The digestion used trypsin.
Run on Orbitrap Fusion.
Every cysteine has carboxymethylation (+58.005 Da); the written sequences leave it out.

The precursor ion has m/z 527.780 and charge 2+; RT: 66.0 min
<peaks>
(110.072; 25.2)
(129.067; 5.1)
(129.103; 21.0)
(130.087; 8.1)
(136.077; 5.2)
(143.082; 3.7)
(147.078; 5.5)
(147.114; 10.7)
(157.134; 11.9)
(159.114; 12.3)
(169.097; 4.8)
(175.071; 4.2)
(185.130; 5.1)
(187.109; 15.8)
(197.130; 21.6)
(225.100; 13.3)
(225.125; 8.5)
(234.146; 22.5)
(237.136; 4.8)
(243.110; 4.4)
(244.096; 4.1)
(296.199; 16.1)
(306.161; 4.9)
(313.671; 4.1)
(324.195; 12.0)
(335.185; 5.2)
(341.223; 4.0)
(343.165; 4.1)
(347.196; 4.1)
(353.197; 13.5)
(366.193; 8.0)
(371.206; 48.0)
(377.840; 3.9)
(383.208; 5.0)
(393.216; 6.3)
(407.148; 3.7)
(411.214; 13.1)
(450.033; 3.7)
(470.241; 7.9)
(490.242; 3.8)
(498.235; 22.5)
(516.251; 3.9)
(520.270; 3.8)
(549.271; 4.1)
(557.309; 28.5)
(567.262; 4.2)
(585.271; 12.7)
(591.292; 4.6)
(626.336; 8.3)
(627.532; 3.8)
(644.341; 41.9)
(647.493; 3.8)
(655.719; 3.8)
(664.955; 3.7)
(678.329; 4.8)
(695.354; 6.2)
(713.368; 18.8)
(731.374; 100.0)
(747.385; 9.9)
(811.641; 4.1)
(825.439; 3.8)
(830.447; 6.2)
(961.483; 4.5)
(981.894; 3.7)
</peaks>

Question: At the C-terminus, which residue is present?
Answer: K (lysine).

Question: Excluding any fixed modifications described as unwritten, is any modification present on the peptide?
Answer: Yes, it carries cyclisation to pyroglutamate on the N-terminus.

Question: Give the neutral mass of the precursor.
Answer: (m/z − 1.00728) × 2 = 1053.545 Da.

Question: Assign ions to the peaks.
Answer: 731.374 (y7), 371.206 (y3), 644.341 (y6), 557.309 (y5), 110.072 (imm. H), 234.146 (y2), 197.130 (a2), 129.103 (y1-H2O), 713.368 (y7-H2O), 296.199 (a3), 187.109 (VS internal), 353.197 (y3-H2O), 225.100 (HS internal), 411.214 (b8^2), 159.114 (VS-CO internal), 324.195 (b3), 147.114 (y1), 225.125 (b2), 626.336 (y6-H2O), 130.087 (y1-NH3), 366.193 (y7^2), 393.216 (b4-H2O), 830.447 (y8), 147.078 (SS-CO internal), 237.136 (VH internal), 169.097 (VS-H2O internal), 175.071 (SS internal), 313.671 (y6-H2O^2)

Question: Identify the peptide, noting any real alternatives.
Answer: [Gln->pyro-Glu]-QLVSSSVHSK (prob. 99%)

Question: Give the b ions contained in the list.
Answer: b2, b3 and b8.

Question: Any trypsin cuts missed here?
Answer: It has none.

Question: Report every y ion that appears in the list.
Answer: y1, y2, y3, y5, y6, y7 and y8.